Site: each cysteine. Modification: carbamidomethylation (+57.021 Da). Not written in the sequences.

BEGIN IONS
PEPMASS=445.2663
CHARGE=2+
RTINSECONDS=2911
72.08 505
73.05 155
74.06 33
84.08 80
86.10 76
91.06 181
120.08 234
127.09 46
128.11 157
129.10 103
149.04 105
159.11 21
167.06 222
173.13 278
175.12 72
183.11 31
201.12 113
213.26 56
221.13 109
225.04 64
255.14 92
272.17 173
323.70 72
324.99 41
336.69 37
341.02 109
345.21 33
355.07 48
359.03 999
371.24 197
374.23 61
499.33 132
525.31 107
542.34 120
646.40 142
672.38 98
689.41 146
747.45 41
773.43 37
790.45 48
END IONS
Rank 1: VTFK[Carbamyl]VPR [0.90]
PTMs: carbamylation on K4
Chemical formula: C41H68N12O10
Theoretical neutral mass: 888.5181 Da
Mass error: -0.1 ppm
Bond coverage: 6 of 6
Protein match: Vitellogenin domain-containing protein (DPMN_192633, A0A9D4BFA6)
Residues the ladder does not order: none
Matched peaks:
72.08: immonium V
74.06: immonium T
120.08: immonium F
173.13: a2
175.12: y1
183.11: b2-H2O
201.12: b2
255.14: y2-NH3
272.17: y2
336.69: y5-NH3++
345.21: y5++
371.24: y3
525.31: y4-NH3
542.34: y4
672.38: y5-NH3
689.41: y5
773.43: y6-NH3
790.45: y6

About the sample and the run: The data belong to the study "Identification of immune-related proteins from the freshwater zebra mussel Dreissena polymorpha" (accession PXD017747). The analysed material came from Dreissena polymorpha. The proteins had been digested by trypsin. MS/MS acquired on Q Exactive HF.